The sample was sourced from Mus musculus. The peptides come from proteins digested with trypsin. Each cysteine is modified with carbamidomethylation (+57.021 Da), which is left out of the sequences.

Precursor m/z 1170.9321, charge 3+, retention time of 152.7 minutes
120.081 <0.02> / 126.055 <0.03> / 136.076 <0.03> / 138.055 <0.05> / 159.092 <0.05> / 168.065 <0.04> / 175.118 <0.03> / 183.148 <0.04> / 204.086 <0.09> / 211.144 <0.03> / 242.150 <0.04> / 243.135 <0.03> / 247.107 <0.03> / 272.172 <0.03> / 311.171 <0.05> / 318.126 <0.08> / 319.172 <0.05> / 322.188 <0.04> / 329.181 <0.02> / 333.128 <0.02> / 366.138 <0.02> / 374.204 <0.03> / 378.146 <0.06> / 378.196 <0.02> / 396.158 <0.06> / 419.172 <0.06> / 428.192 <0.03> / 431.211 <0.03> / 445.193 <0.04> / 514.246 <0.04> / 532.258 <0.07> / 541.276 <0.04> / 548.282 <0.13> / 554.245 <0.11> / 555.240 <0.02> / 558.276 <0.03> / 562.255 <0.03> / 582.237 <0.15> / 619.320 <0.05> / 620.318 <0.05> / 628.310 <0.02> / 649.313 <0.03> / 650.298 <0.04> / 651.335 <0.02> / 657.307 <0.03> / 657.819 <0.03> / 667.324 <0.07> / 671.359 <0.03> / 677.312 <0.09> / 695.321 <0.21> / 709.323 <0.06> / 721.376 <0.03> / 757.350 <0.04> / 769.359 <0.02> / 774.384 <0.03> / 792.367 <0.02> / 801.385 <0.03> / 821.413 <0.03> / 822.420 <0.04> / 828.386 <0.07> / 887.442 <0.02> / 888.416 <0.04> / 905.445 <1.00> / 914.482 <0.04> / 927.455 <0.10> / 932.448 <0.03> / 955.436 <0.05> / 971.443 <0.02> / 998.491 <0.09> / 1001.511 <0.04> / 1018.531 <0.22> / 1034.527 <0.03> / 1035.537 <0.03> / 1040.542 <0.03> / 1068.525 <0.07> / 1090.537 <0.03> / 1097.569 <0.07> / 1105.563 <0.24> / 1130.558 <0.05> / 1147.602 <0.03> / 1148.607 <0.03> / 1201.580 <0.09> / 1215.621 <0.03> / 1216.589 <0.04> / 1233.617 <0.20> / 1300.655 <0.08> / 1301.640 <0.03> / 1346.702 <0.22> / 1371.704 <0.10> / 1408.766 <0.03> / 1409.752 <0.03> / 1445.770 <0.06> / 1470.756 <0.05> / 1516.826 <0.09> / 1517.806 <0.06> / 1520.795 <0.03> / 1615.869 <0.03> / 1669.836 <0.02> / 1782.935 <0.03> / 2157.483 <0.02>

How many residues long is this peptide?
Its length is 31 residues.

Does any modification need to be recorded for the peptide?
No modification to report.

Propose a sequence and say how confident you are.
YTMWIPLYPLGCLSEAVAVIQSIPVFNESGR - 99%

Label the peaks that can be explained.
{"120.081": "imm(F)", "136.076": "imm(Y)", "159.092": "imm(W)", "175.118": "y1", "183.148": "internal IP-CO", "211.144": "internal IP", "242.150": "internal IQ", "247.107": "b2-H2O", "311.171": "internal IQS-H2O", "318.126": "internal MW", "319.172": "y3", "329.181": "internal IQS", "374.204": "internal PLY", "378.146": "b3-H2O", "396.158": "b3", "419.172": "internal TMW", "428.192": "internal PLGC", "431.211": "internal MWI", "532.258": "internal TMWI", "541.276": "internal PLGCL", "554.245": "a4", "562.255": "y5", "582.237": "b4", "628.310": "internal PLGCLS", "667.324": "a5", "677.312": "b5-H2O", "695.321": "b5", "709.323": "y6", "792.367": "b6", "887.442": "b7-H2O", "888.416": "y8-NH3", "905.445": "b7", "1001.511": "y9-NH3", "1018.531": "y9", "1068.525": "b8", "1105.563": "y10", "1215.621": "y11-H2O", "1216.589": "y11-NH3", "1233.617": "y11", "1346.702": "y12", "1445.770": "y13", "1516.826": "y14", "1615.869": "y15"}
Likely co-fragmented peptide: SDIEILMEFLLNVTTAPEFR/2 at m/z 1169.60, with y2 322.188, b4 445.193, y4 548.282, b5 558.276, y5 619.320, b6 671.359, y7 821.413, y9 1034.527, y10 1147.602